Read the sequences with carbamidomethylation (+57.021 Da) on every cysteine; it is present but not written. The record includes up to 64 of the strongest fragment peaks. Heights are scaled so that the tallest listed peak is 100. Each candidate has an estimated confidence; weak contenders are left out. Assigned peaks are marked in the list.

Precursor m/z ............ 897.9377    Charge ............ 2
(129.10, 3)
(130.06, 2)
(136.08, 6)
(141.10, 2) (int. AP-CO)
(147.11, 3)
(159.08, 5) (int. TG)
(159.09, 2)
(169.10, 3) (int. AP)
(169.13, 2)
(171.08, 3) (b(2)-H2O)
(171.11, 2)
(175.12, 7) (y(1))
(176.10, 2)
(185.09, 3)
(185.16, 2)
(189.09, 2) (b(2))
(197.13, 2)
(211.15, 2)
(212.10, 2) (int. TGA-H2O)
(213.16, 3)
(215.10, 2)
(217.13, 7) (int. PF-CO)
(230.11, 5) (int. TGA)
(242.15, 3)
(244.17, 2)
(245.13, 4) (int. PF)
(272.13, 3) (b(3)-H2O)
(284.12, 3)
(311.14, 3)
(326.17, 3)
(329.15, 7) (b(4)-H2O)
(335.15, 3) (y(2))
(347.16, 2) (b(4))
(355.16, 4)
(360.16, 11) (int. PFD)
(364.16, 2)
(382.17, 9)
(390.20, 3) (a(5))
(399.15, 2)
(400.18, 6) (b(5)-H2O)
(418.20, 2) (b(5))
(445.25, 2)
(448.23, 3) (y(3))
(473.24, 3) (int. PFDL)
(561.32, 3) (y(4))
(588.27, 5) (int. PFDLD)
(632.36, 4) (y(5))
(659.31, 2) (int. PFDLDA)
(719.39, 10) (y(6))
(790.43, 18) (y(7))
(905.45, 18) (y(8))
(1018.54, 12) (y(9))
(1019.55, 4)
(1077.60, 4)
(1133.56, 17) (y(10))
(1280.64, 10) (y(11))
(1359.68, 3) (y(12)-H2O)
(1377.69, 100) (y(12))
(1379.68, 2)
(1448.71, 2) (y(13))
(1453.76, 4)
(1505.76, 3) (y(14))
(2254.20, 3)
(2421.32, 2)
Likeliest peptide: STTGAPFDLDASALLCR
ID confidence: high
Elemental formula: C76H123N21O27S
Mass error: -0.5 ppm
Matched intensity: 77%
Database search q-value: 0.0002
Protein match: General stress protein 16U (yceD9, A0ABY3ZC75)
Residues: 33-49
Taxon: Streptomyces rimosus
Measured neutral mass: 1793.861 Da

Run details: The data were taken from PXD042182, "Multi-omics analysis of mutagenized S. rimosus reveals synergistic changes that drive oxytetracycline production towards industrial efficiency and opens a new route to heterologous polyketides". The sample comes from Streptomyces rimosus subsp. rimosus. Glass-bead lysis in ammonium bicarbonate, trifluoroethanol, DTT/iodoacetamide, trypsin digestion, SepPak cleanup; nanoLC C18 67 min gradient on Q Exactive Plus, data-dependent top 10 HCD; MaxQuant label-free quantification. Cleavage enzyme: trypsin. Multiply charged fragments may be listed at their singly charged m/z, since the data were charge-deconvoluted.